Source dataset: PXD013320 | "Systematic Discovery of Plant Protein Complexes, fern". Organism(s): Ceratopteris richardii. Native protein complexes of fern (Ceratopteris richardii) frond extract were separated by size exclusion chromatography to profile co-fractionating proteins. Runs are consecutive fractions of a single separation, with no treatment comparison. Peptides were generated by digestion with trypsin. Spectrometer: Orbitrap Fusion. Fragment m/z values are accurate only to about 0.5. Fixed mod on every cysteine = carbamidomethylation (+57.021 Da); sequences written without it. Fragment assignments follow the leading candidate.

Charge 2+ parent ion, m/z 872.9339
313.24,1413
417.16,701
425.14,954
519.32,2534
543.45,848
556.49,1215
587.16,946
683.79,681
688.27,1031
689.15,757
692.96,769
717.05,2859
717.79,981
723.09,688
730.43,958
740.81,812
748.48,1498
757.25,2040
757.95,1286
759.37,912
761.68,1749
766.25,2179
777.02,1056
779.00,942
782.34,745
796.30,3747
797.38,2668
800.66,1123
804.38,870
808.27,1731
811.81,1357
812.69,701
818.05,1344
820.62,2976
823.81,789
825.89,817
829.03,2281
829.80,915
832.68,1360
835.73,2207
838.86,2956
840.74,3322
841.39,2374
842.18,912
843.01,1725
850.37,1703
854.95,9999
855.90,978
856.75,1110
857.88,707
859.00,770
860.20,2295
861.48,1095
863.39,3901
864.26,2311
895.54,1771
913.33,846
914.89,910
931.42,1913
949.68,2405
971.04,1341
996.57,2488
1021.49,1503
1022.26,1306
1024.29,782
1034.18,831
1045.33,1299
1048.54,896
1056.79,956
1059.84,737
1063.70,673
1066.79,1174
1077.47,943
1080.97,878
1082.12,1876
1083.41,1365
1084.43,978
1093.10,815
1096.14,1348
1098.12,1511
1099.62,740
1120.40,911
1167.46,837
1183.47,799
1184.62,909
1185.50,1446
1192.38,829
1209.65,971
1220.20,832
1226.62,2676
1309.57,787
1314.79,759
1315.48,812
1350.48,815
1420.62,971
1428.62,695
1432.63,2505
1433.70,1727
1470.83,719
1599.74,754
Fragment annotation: y5 = 519.32; y7 = 796.30; y8 = 895.54; y9 = 996.57; y11 = 1184.62; y13 = 1432.63; y13²⁺ = 717.05; b3 = 313.24; b8 = 850.37; b10 = 1063.70; b11 = 1226.62; b13 = 1470.83; y12-NH3 = 1314.79; b9-H2O = 931.42; b11-NH3 = 1209.65; y13 iso1 = 1433.70
Proposed peptide: NVVTM[+15.9949]TSTVNYPFGAK - 0.99
Elemental formula: C77H121N19O25S
Calculated monoisotopic mass: 1743.8502 Da
Error: +1.8 ppm
Matched intensity: 20%
Backbone bonds with an ion: 8 of 15
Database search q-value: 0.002
Protein: Glutathione hydrolase (KP509_10G003000, A0A8T2TYG3)
Residues: 432-447
Measured neutral mass: 1743.853 Da
Residues whose order the peaks leave open: N1-V3, T4-M5, T6-S7, P12-F13, G14-K16